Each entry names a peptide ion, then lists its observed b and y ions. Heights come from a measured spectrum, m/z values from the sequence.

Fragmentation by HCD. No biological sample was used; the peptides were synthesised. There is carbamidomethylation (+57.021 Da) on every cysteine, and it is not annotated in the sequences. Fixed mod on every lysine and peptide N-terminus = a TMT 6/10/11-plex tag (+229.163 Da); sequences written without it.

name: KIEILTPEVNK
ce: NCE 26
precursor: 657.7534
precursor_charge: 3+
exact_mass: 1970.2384
x: [294.218, 350.760, 376.276, 408.245, 415.281, 458.769, 471.823, 490.319, 528.365, 578.889, 589.387, 691.937, 718.430, 741.471, 798.492, 815.482, 829.555, 916.530, 942.639, 1029.614, 1055.723, 1142.698, 1156.771]
intensity: [10, 20, 30, 390, 100, 100, 110, 100, 290, 999, 70, 110, 30, 80, 30, 539, 10, 110, 20, 40, 50, 20, 120]
ann: ["b1^2", "b2^2", "y1", "y5^2", "b3^2", "y6^2", "b4^2", "y2", "b5^2", "b6^2", "y3", "b8^2", "y4", "b9^2", "b10^2", "y5", "b3", "y6", "b4", "y7", "b5", "y8", "b6"]

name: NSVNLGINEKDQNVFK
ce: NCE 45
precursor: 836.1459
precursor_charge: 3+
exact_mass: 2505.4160
x: [344.213, 376.276, 431.245, 523.344, 530.314, 622.413, 644.357, 733.424, 736.456, 757.441, 814.462, 821.962, 864.514, 875.499, 885.991, 927.546, 943.013, 979.541, 1041.589, 1170.632]
intensity: [709, 679, 959, 519, 460, 180, 999, 30, 130, 270, 539, 80, 150, 20, 30, 120, 40, 110, 100, 80]
ann: ["b1", "y1", "b2", "y2", "b3", "y3", "b4", "y8^2", "y4", "b5", "b6", "b11^2", "y5", "y11^2", "b12^2", "b7", "b13^2", "y6", "b8", "b9"]

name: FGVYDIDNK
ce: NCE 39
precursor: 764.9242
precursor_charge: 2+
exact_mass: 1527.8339
x: [376.276, 377.239, 434.260, 490.319, 533.328, 605.346, 696.392, 718.430, 811.419, 833.457, 924.503, 996.520, 1039.530, 1095.588, 1152.610, 1153.573]
intensity: [250, 340, 450, 999, 430, 240, 140, 370, 699, 150, 90, 190, 320, 30, 150, 100]
ann: ["y1", "b1", "b2", "y2", "b3", "y3", "b4", "y4", "b5", "y5", "b6", "y6", "b7", "y7", "y8", "b8"]

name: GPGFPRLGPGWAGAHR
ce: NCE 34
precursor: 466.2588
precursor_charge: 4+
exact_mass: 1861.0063
x: [156.593, 175.119, 192.111, 220.622, 256.140, 287.192, 312.178, 349.180, 383.215, 421.248, 440.236, 477.790, 506.301, 511.274, 554.827, 583.338, 588.334, 637.847, 676.377, 697.353, 711.896, 740.407, 754.374]
intensity: [40, 170, 30, 130, 160, 30, 90, 10, 90, 40, 729, 20, 250, 410, 20, 999, 50, 40, 250, 20, 20, 20, 20]
ann: ["y2^2", "y1", "y3^2", "y4^2", "y5^2", "b1", "y2", "y6^2", "y3", "b6^2", "y4", "b7^2", "b8^2", "y5", "b9^2", "b10^2", "b4", "y12^2", "b11^2", "y6", "b12^2", "b13^2", "y7"]

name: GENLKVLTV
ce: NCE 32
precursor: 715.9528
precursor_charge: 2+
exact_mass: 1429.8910
x: [219.134, 287.192, 416.234, 500.813, 530.277, 550.347, 606.889, 657.413, 788.544, 901.628, 1000.619, 1015.671, 1099.688, 1144.714]
intensity: [30, 40, 110, 360, 60, 739, 999, 609, 60, 30, 20, 60, 10, 10]
ann: ["y2", "b1", "b2", "b5^2", "b3", "b6^2", "b7^2", "b8^2", "y5", "y6", "b5", "y7", "b6", "y8"]

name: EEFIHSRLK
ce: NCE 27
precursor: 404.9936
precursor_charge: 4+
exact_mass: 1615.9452
x: [290.522, 328.217, 359.213, 366.750, 376.276, 377.240, 435.280, 488.255, 489.360, 491.822, 565.356, 629.877, 635.324, 748.408]
intensity: [187, 31, 78, 219, 47, 16, 999, 234, 31, 172, 31, 16, 312, 62]
ann: ["y5^3", "y6^3", "b1", "y4^2", "y1", "y7^3", "y5^2", "b2", "y2", "y6^2", "y7^2", "y8^2", "b3", "b4"]

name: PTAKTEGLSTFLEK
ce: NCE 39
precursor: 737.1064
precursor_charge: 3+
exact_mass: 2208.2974
x: [376.276, 428.271, 428.786, 479.310, 499.308, 505.318, 543.832, 572.342, 618.402, 628.884, 672.400, 722.924, 765.471, 796.458, 853.000, 856.006, 856.566, 866.518, 891.524, 917.522, 953.551, 1123.656, 1353.746]
intensity: [999, 120, 110, 40, 50, 370, 300, 310, 240, 200, 210, 240, 240, 190, 100, 60, 60, 120, 60, 140, 190, 100, 50]
ann: ["y1", "b2", "b4^2", "b5^2", "b3", "y2", "b6^2", "b7^2", "y3", "b8^2", "b9^2", "b10^2", "y4", "b11^2", "b12^2", "y11^2", "b4", "y5", "y12^2", "b13^2", "y6", "y8", "y10"]

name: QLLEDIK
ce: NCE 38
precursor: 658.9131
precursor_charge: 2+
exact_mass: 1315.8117
x: [358.229, 376.276, 471.313, 489.360, 584.397, 604.387, 713.440, 733.429, 828.466, 846.513, 941.551, 959.597]
intensity: [999, 569, 529, 939, 230, 210, 140, 160, 410, 130, 50, 100]
ann: ["b1", "y1", "b2", "y2", "b3", "y3", "b4", "y4", "b5", "y5", "b6", "y6"]

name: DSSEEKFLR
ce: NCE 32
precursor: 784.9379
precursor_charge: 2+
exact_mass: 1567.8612
x: [175.119, 288.203, 345.197, 396.768, 432.229, 435.271, 461.290, 519.261, 567.806, 569.327, 612.843, 641.340, 648.304, 697.882, 777.346, 792.529, 921.572, 1050.615, 1134.604, 1137.646, 1224.679, 1281.673, 1394.757]
intensity: [290, 40, 240, 40, 60, 50, 50, 40, 50, 30, 999, 100, 130, 230, 200, 250, 170, 60, 50, 100, 340, 110, 310]
ann: ["y1", "y2", "b1", "y4^2", "b2", "y3", "y5^2", "b3", "b6^2", "y7^2", "y8^2", "b7^2", "b4", "b8^2", "b5", "y4", "y5", "y6", "b6", "y7", "y8", "b7", "b8"]

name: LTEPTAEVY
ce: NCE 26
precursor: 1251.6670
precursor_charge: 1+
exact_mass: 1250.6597
x: [343.254, 444.302, 573.345, 670.397, 679.330, 771.445, 808.372, 842.482, 909.420, 971.525, 1070.593]
intensity: [110, 120, 809, 40, 140, 170, 20, 310, 10, 799, 999]
ann: ["b1", "b2", "b3", "b4", "y6", "b5", "y7", "b6", "y8", "b7", "b8"]

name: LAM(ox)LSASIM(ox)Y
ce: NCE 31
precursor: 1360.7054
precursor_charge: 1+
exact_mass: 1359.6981
x: [329.117, 343.254, 414.291, 561.327, 674.411, 761.443, 832.480, 919.512, 1032.596, 1179.631]
intensity: [89, 379, 519, 506, 405, 569, 594, 999, 544, 190]
ann: ["y2", "b1", "b2", "b3", "b4", "b5", "b6", "b7", "b8", "b9"]

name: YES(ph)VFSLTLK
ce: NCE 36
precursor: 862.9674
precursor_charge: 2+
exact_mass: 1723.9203
x: [376.276, 393.234, 489.360, 522.276, 590.407, 703.492, 790.524, 935.411, 937.592, 1036.660]
intensity: [999, 549, 400, 519, 420, 180, 290, 20, 230, 110]
ann: ["y1", "b1", "y2", "b2", "y3", "y4", "y5", "b5", "y6", "y7"]

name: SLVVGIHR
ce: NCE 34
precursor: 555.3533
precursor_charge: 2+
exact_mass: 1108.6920
x: [175.119, 312.178, 317.202, 430.286, 468.297, 482.283, 529.355, 581.352, 628.423, 680.420, 685.445, 793.504, 798.529, 935.588]
intensity: [999, 60, 130, 130, 90, 80, 190, 130, 130, 110, 460, 80, 320, 150]
ann: ["y1", "y2", "b1", "b2", "b7^2", "y4", "b3", "y5", "b4", "y6", "b5", "y7", "b6", "b7"]

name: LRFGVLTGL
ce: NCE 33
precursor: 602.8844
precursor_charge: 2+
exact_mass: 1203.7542
x: [132.102, 189.123, 290.171, 343.254, 352.226, 401.760, 403.255, 458.303, 499.355, 508.826, 537.337, 646.424, 703.445, 802.514, 862.515, 915.598, 1016.645, 1073.667]
intensity: [210, 539, 509, 60, 60, 200, 80, 629, 60, 999, 789, 10, 10, 100, 40, 190, 70, 50]
ann: ["y1", "y2", "y3", "b1", "b4^2", "b5^2", "y4", "b6^2", "b2", "b7^2", "b8^2", "b3", "b4", "b5", "y8", "b6", "b7", "b8"]